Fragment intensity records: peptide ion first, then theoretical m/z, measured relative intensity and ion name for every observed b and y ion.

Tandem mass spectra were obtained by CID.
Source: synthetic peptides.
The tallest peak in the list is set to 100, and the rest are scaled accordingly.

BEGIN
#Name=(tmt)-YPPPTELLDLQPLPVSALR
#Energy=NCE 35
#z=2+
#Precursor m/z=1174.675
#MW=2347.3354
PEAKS
393.234 [10][b1] 446.272 [1][y4] 490.286 [2][b2] 642.393 [7][y6] 852.530 [26][y8] 881.509 [2][y16^2+] 914.482 [2][b6] 930.035 [27][y17^2+]
978.562 [100][y18^2+] 980.589 [11][y9] 1027.566 [1][b7] 1093.673 [39][y10] 1140.650 [1][b8] 1208.700 [10][y11] 1255.677 [11][b9] 1321.784 [6][y12]
1368.761 [2][b10] 1434.868 [6][y13] 1496.820 [4][b11] 1563.911 [1][y14] 1664.958 [1][y15] 1706.957 [1][b13] 1762.011 [8][y16] 1859.064 [5][y17]
1956.116 [29][y18]
END

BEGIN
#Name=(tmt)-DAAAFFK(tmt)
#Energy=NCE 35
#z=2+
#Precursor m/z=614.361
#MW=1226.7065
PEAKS
345.197 [90][b1] 376.276 [61][y1] 416.234 [69][b2] 442.266 [10][y6^2+] 487.271 [91][b3] 523.344 [91][y2] 558.308 [100][b4] 670.413 [99][y3]
705.377 [77][b5] 741.450 [94][y4] 812.487 [69][y5] 852.445 [34][b6] 883.524 [91][y6]
END

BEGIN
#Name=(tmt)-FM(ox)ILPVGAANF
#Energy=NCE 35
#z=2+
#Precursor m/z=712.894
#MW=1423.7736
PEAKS
280.129 [8][y2] 351.166 [6][y3] 377.239 [6][b1] 422.203 [1][y4] 479.225 [13][y5] 524.274 [15][b2] 578.293 [7][y6] 637.358 [14][b3]
675.346 [65][y7] 750.442 [100][b4] 788.430 [8][y8] 847.495 [2][b5] 901.514 [4][y9] 946.563 [40][b6] 1003.585 [7][b7] 1048.550 [2][y10]
1074.622 [19][b8] 1145.659 [27][b9] 1259.702 [2][b10]
END

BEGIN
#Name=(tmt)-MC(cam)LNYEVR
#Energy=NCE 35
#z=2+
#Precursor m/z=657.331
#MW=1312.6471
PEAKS
274.187 [52][y2] 361.211 [7][b1] 403.230 [1][y3] 521.241 [9][b2] 566.293 [4][y4] 634.325 [10][b3] 680.336 [5][y5] 748.368 [20][b4]
793.420 [5][y6] 911.432 [15][b5] 953.451 [17][y7] 1040.474 [100][b6] 1139.543 [16][b7]
END

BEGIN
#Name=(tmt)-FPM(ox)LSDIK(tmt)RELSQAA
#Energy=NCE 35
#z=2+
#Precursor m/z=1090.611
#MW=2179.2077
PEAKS
377.239 [20][b1] 387.709 [20][y7^2+] 846.481 [20][b10^2+] 903.023 [60][b11^2+] 936.470 [40][b6] 1010.569 [40][b13^2+] 1046.087 [80][b14^2+] 1049.554 [100][b7]
1244.752 [80][y9]
END

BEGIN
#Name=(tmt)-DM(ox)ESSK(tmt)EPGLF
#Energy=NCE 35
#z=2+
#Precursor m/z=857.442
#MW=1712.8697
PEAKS
345.197 [20][b1] 433.245 [18][y4] 492.233 [2][b2] 562.287 [2][y5] 576.802 [9][b6^2+] 621.275 [9][b3] 641.323 [100][b7^2+] 689.850 [6][b8^2+]
708.307 [3][b4] 718.361 [21][b9^2+] 774.903 [62][b10^2+] 795.339 [3][b5] 919.545 [9][y6] 1006.577 [9][y7] 1093.609 [22][y8] 1152.597 [5][b6]
1222.652 [6][y9] 1281.640 [18][b7] 1369.687 [8][y10]
END

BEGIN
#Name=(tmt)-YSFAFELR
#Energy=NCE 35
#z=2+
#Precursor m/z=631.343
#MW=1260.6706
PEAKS
288.203 [80][y2] 393.234 [10][b1] 417.246 [1][y3] 480.266 [7][b2] 564.314 [3][y4] 698.371 [22][b4] 782.420 [5][y6] 845.440 [22][b5]
869.452 [21][y7] 974.482 [100][b6] 1087.566 [11][b7]
END

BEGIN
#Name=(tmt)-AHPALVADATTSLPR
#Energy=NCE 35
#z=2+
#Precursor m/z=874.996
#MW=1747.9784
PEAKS
272.172 [2][y2] 301.207 [15][b1] 385.256 [1][y3] 438.266 [38][b2] 472.288 [3][y4] 502.790 [6][b8^2+] 538.309 [5][b9^2+] 572.322 [5][y11^2+]
573.336 [2][y5] 588.832 [3][b10^2+] 606.356 [7][b4] 656.367 [4][y13^2+] 674.383 [4][y6] 719.440 [16][b5] 724.896 [7][y14^2+] 739.414 [1][b13^2+]
745.420 [59][y7] 787.941 [6][b14^2+] 818.509 [24][b6] 860.447 [6][y8] 889.546 [4][b7] 931.484 [18][y9] 1004.573 [37][b8] 1030.553 [15][y10]
1075.610 [3][b9] 1143.637 [12][y11] 1214.674 [10][y12] 1311.727 [100][y13] 1448.786 [13][y14] 1477.821 [2][b13] 1574.874 [3][b14]
END

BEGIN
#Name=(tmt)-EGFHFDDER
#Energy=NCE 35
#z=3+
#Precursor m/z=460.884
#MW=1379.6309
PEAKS
175.119 [5][y1] 304.162 [61][y2] 341.146 [2][y5^2+] 350.684 [28][b4^2+] 359.213 [2][b1] 409.675 [6][y6^2+] 416.234 [1][b2] 419.188 [3][y3]
424.219 [7][b5^2+] 481.732 [9][b6^2+] 511.720 [2][y8^2+] 534.215 [9][y4] 539.246 [100][b7^2+] 563.303 [19][b3] 603.767 [8][b8^2+] 681.284 [20][y5]
700.362 [5][b4]
END

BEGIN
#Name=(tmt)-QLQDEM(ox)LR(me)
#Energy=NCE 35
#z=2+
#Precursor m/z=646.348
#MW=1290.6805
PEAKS
189.135 [3][y1] 302.219 [2][y2] 358.229 [16][b1] 449.254 [7][y3] 471.313 [10][b2] 578.297 [54][y4] 599.371 [14][b3] 693.324 [3][y5]
714.398 [100][b4] 821.382 [8][y6] 843.441 [27][b5] 934.466 [17][y7] 990.476 [11][b6] 1103.560 [15][b7]
END

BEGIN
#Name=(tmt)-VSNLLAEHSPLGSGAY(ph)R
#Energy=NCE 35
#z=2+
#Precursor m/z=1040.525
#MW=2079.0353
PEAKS
329.239 [12][b1] 416.271 [7][b2] 418.149 [2][y2] 450.702 [2][y8^2+] 489.186 [5][y3] 494.218 [2][y9^2+] 530.314 [25][b3] 546.207 [11][y4]
547.314 [9][b8^2+] 562.748 [2][y10^2+] 590.830 [2][b9^2+] 627.269 [3][y11^2+] 633.239 [13][y5] 639.356 [3][b10^2+] 643.398 [42][b4] 662.788 [2][y12^2+]
690.261 [30][y6] 695.898 [2][b11^2+] 719.330 [3][y13^2+] 724.409 [4][b12^2+] 756.482 [50][b5] 767.925 [2][b13^2+] 775.872 [2][y14^2+] 796.436 [6][b14^2+]
803.345 [25][y7] 827.519 [59][b6] 831.954 [3][b15^2+] 832.893 [7][y15^2+] 876.409 [20][y16^2+] 900.398 [74][y8] 953.469 [22][b16^2+] 956.561 [93][b7]
987.430 [100][y9] 1093.620 [38][b8] 1124.488 [51][y10] 1180.652 [51][b9] 1253.531 [12][y11] 1277.705 [9][b10] 1324.568 [28][y12] 1390.789 [19][b11]
1437.652 [15][y13] 1447.811 [10][b12] 1534.843 [4][b13] 1550.736 [4][y14] 1591.864 [2][b14] 1662.901 [4][b15] 1664.779 [8][y15] 1751.811 [10][y16]
1905.931 [8][b16]
END

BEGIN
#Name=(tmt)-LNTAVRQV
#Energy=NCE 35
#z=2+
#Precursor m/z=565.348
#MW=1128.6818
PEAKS
246.145 [3][y2] 343.254 [20][b1] 402.246 [5][y3] 442.779 [100][b6^2+] 457.297 [13][b2] 501.314 [7][y4] 506.809 [63][b7^2+] 558.345 [13][b3]
572.352 [6][y5] 629.382 [46][b4] 673.399 [11][y6] 728.450 [53][b5] 787.442 [42][y7] 884.552 [6][b6]
END

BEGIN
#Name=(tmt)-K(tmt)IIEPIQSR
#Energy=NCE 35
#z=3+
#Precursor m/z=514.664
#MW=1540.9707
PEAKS
175.119 [5][y1] 262.151 [4][y2] 294.218 [22][b1^2+] 300.677 [2][y5^2+] 350.760 [27][b2^2+] 390.210 [2][y3] 407.302 [34][b3^2+] 471.823 [100][b4^2+]
503.294 [3][y4] 520.349 [11][b5^2+] 576.891 [23][b6^2+] 587.428 [3][b1] 600.346 [52][y5] 640.921 [39][b7^2+] 684.437 [16][b8^2+] 700.512 [3][b2]
729.389 [16][y6] 813.596 [2][b3] 842.473 [11][y7] 942.639 [5][b4] 955.557 [7][y8] 1152.776 [1][b6]
END